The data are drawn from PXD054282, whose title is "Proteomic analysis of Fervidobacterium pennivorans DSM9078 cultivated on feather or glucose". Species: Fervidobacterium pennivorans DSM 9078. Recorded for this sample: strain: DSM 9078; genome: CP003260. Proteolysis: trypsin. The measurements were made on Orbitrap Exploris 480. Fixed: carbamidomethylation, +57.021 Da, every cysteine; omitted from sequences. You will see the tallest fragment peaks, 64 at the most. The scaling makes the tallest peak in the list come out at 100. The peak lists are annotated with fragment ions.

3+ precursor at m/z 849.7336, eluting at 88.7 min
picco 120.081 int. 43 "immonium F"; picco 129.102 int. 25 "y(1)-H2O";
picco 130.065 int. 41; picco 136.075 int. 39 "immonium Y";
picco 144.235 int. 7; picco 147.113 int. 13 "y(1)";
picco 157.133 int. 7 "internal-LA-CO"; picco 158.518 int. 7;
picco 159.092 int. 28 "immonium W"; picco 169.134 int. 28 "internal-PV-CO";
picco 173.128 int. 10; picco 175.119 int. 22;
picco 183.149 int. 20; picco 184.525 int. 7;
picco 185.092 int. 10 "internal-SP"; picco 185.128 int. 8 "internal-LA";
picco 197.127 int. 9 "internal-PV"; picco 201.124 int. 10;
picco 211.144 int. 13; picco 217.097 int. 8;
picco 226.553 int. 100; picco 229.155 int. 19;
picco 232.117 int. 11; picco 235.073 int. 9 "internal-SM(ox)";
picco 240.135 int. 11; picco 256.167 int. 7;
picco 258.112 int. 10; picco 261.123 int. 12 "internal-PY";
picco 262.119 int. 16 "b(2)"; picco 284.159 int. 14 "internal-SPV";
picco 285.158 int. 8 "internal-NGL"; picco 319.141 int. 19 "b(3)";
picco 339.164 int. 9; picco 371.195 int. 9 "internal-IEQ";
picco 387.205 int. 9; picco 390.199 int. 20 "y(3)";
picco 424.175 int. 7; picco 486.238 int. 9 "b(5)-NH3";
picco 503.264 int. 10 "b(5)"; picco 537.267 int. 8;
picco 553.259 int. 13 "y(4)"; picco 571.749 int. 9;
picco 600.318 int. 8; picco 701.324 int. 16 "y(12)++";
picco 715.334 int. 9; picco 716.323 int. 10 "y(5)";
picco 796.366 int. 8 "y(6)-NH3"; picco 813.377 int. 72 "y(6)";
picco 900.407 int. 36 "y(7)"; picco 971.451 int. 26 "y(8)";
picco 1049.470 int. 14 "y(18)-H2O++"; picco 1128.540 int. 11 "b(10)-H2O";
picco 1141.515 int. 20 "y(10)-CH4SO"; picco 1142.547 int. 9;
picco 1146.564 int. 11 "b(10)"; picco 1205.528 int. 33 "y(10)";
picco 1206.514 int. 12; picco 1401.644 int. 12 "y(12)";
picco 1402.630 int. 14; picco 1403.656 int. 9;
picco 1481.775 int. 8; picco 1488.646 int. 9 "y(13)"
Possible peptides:
1. FNGLAIEQWSPVSM(ox)ASPYYNEK: 0.99
Chemical formula: C116H167N27O36S
Monoisotopic mass: 2546.1788 Da
Precursor mass error: +0.1 ppm
Backbone bonds with an ion: 13 of 21
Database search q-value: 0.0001
From protein: ABC-type dipeptide transport system, periplasmic component (Ferpe_1837, H9UEE5)
Residues: 344-365
Residues whose order the peaks leave open: F1-N2, L4-A5, I6-W9, P11-V12, S13-M14, N20-E21